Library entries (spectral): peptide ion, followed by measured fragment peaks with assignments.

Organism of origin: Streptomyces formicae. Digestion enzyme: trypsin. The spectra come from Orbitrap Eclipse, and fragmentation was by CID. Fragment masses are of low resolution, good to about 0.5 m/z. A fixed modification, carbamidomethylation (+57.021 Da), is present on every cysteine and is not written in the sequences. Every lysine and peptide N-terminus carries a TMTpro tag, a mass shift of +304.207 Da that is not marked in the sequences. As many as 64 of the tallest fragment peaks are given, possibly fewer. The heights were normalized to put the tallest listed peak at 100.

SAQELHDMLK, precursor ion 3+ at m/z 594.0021
- 251.0 ... 3
- 253.1 ... 4
- 360.6 ... 4
- 366.1 ... 3
- 451.3 ... 60 "y1"
- 452.3 ... 10 "y1 M+1"
- 465.1 ... 4
- 471.7 ... 11
- 472.3 ... 3
- 474.3 ... 41 "y5²⁺"
- 474.8 ... 6
- 485.8 ... 40 "b6²⁺"
- 486.4 ... 6
- 530.8 ... 26 "y6²⁺"
- 531.3 ... 10
- 534.2 ... 8
- 542.9 ... 7
- 543.3 ... 100 "b7²⁺"
- 543.8 ... 40
- 558.4 ... 5
- 559.4 ... 4
- 564.4 ... 45 "y2"
- 565.4 ... 7 "y2 M+1"
- 566.2 ... 4
- 567.0 ... 7
- 567.5 ... 5
- 573.6 ... 5
- 578.0 ... 10
- 578.4 ... 10
- 582.0 ... 4
- 584.7 ... 5
- 585.2 ... 11
- 588.0 ... 12 "prec-H2O³⁺"
- 608.5 ... 3
- 608.8 ... 48 "b8²⁺"
- 609.3 ... 11
- 647.0 ... 3
- 651.3 ... 6
- 665.3 ... 43 "b9²⁺"
- 665.8 ... 17
- 695.5 ... 39 "y3"
- 696.4 ... 6 "y3 M+1"
- 700.4 ... 14
- 700.8 ... 5
- 703.4 ... 3 "b4-NH3"
- 720.4 ... 41 "b4"
- 721.3 ... 8 "b4 M+1"
- 774.4 ... 3
- 775.7 ... 6
- 805.5 ... 3
- 809.8 ... 7
- 810.5 ... 94 "y4"
- 811.4 ... 18 "y4 M+1"
- 811.9 ... 19
- 812.3 ... 18
- 812.9 ... 22
- 813.3 ... 17
- 813.9 ... 8
- 826.8 ... 3
- 833.5 ... 48 "b5"
- 834.4 ... 12 "b5 M+1"
- 947.5 ... 9 "y5"
- 948.5 ... 3 "y5 M+1"
- 959.5 ... 4
Chance of being right: 0.99

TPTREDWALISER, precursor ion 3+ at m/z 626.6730
- 448.2 ... 17
- 451.4 ... 50
- 502.8 ... 100 "b6²⁺"
- 503.3 ... 83 "b2"
- 508.3 ... 15
- 519.4 ... 13
- 547.3 ... 38
- 553.3 ... 14
- 560.2 ... 11
- 563.6 ... 29
- 564.3 ... 18
- 574.3 ... 17
- 574.8 ... 22
- 582.7 ... 11
- 584.4 ... 12
- 584.9 ... 10
- 587.3 ... 10
- 591.8 ... 14
- 592.2 ... 16
- 595.9 ... 12 "b7²⁺"
- 599.3 ... 12
- 600.6 ... 24
- 604.3 ... 15 "b3"
- 605.5 ... 15
- 606.2 ... 17
- 607.1 ... 12
- 608.8 ... 11
- 609.3 ... 28
- 612.2 ... 30
- 612.6 ... 20
- 615.1 ... 19
- 616.3 ... 18
- 617.3 ... 17
- 617.8 ... 42
- 618.4 ... 38
- 619.3 ... 36
- 621.0 ... 12
- 678.5 ... 16
- 681.3 ... 17
- 687.8 ... 11
- 688.4 ... 28
- 705.4 ... 10
- 706.5 ... 61
- 731.0 ... 20
- 744.9 ... 15
- 788.3 ... 12
- 803.3 ... 14
- 805.5 ... 32
- 827.7 ... 28
- 844.0 ... 11
- 852.4 ... 24
- 852.9 ... 24
- 853.4 ... 14
- 859.4 ... 19
- 859.9 ... 55
- 860.4 ... 55
- 860.9 ... 40
- 861.4 ... 76
- 861.9 ... 75
- 862.4 ... 64
- 863.1 ... 75
- 874.5 ... 75 "y7"
- 875.5 ... 47 "y7 M+1"
- 876.3 ... 12
Chance of being right: 0.99

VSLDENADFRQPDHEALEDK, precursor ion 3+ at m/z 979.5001
- 404.3 ... 12 "b1"
- 451.3 ... 31 "y1"
- 566.3 ... 8 "y2"
- 644.4 ... 11
- 695.4 ... 11 "y3"
- 719.4 ... 27 "b4"
- 720.3 ... 9 "b4 M+1"
- 726.8 ... 7 "b10²⁺"
- 790.8 ... 7 "b11²⁺"
- 848.5 ... 8 "b5"
- 879.5 ... 16 "y5"
- 880.5 ... 7 "y5 M+1"
- 886.4 ... 13
- 894.9 ... 60
- 895.4 ... 100 "y12²⁺"
- 895.9 ... 34
- 896.4 ... 59
- 896.9 ... 82 "b13²⁺"
- 897.5 ... 25
- 967.8 ... 6
- 1029.9 ... 12 "b15²⁺"
- 1030.5 ... 8
- 1045.0 ... 6 "y15²⁺"
- 1065.3 ... 11 "b16²⁺"
- 1101.0 ... 9
- 1109.5 ... 11
- 1110.0 ... 28 "y16²⁺"
- 1110.5 ... 9
- 1122.0 ... 8 "b17²⁺"
- 1145.6 ... 61 "y7"
- 1146.6 ... 44 "y7 M+1"
- 1147.5 ... 8
- 1148.6 ... 75 "b8"
- 1149.5 ... 50 "b8 M+1"
- 1150.5 ... 12
- 1186.5 ... 11 "b18²⁺"
- 1187.0 ... 12
- 1234.9 ... 9
- 1243.5 ... 21
- 1244.1 ... 62 "b19²⁺"
- 1244.6 ... 33
- 1245.0 ... 10
- 1267.6 ... 26 "y19²⁺ or a9"
- 1268.1 ... 18
- 1338.6 ... 6
- 1339.6 ... 8 "y9-H2O"
- 1354.6 ... 10
- 1355.1 ... 10
- 1380.7 ... 17
- 1381.1 ... 9
- 1381.6 ... 17
- 1382.1 ... 10
- 1382.7 ... 7
- 1383.1 ... 9
- 1388.6 ... 18
- 1389.1 ... 52
- 1389.6 ... 27
- 1390.1 ... 27
- 1390.6 ... 55
- 1391.1 ... 40
- 1391.6 ... 47
- 1392.1 ... 48
- 1392.6 ... 22
- 1792.8 ... 11
Chance of being right: 0.99

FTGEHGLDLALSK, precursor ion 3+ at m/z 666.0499
- 438.7 ... 4
- 451.3 ... 19 "y1"
- 452.3 ... 5
- 467.1 ... 5
- 467.6 ... 4
- 510.8 ... 2
- 523.8 ... 5
- 524.3 ... 3
- 537.4 ... 2
- 538.4 ... 37 "y2"
- 539.4 ... 13 "y2 M+1"
- 567.3 ... 3
- 581.3 ... 23 "b8²⁺"
- 581.8 ... 26
- 582.4 ... 6
- 590.3 ... 3
- 592.8 ... 2
- 605.8 ... 15
- 613.7 ... 3
- 617.0 ... 7
- 623.9 ... 4
- 624.7 ... 4
- 625.9 ... 4
- 629.8 ... 3
- 631.6 ... 49
- 637.8 ... 23 "b9²⁺"
- 638.5 ... 40
- 640.0 ... 3
- 645.2 ... 100
- 646.1 ... 4
- 648.4 ... 5
- 651.4 ... 26 "y3"
- 652.4 ... 11 "y3 M+1"
- 654.4 ... 11
- 657.3 ... 4
- 673.3 ... 14 "b10²⁺"
- 674.0 ... 32
- 722.5 ... 14 "y4 or y11²⁺"
- 723.5 ... 6
- 729.9 ... 18
- 730.4 ... 38 "b11²⁺"
- 730.9 ... 8
- 739.5 ... 4 "b4"
- 764.3 ... 5
- 764.8 ... 9
- 765.4 ... 3
- 773.4 ... 7
- 773.9 ... 16 "b12²⁺"
- 774.5 ... 4
- 817.3 ... 3
- 817.6 ... 2
- 818.4 ... 4
- 835.6 ... 4 "y5"
- 836.4 ... 4
- 918.5 ... 4
- 919.0 ... 9
- 919.4 ... 6
- 919.9 ... 4
- 920.4 ... 6
- 920.9 ... 4
- 921.5 ... 7
- 922.0 ... 4
- 950.6 ... 4 "y6"
- 951.5 ... 2 "y6 M+1"
Chance of being right: 0.99

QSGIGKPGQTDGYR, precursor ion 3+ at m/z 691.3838
- 230.2 ... 1
- 360.2 ... 2
- 395.1 ... 40 "y3"
- 396.1 ... 6 "y3 M+1"
- 433.3 ... 4 "b1"
- 510.3 ... 2 "y4"
- 520.3 ... 2 "b2"
- 576.4 ... 2
- 577.3 ... 2 "b3"
- 589.8 ... 2
- 590.4 ... 28 "b6²⁺"
- 590.9 ... 14
- 656.1 ... 2
- 659.4 ... 21
- 662.4 ... 4
- 664.8 ... 2
- 665.3 ... 2
- 673.4 ... 4 "b4-NH3"
- 676.6 ... 3
- 676.9 ... 3
- 677.6 ... 2
- 679.4 ... 3
- 682.7 ... 2
- 731.6 ... 5 "b9²⁺"
- 747.5 ... 2 "b5"
- 776.8 ... 1
- 781.9 ... 3 "b10²⁺"
- 782.6 ... 2
- 791.0 ... 2
- 820.4 ... 6 "y13²⁺"
- 821.0 ... 5
- 831.0 ... 3
- 839.0 ... 3
- 839.5 ... 69 "b11²⁺"
- 840.0 ... 26
- 840.5 ... 2
- 884.4 ... 2
- 893.4 ... 20 "y8"
- 894.4 ... 6 "y8 M+1"
- 921.9 ... 8
- 922.4 ... 5
- 948.9 ... 2
- 949.4 ... 8 "b13²⁺"
- 949.9 ... 7
- 950.4 ... 8
- 951.0 ... 4
- 956.0 ... 5
- 956.5 ... 16
- 957.0 ... 12
- 957.5 ... 7
- 958.0 ... 14
- 958.5 ... 56
- 959.0 ... 100
- 959.5 ... 70
- 972.5 ... 4
- 973.0 ... 7
- 973.5 ... 2
- 1024.6 ... 3
- 1179.7 ... 2 "b6"
- 1521.8 ... 4
- 1522.8 ... 4
- 1523.8 ... 2
- 1760.9 ... 2
- 1761.9 ... 2
Chance of being right: 0.99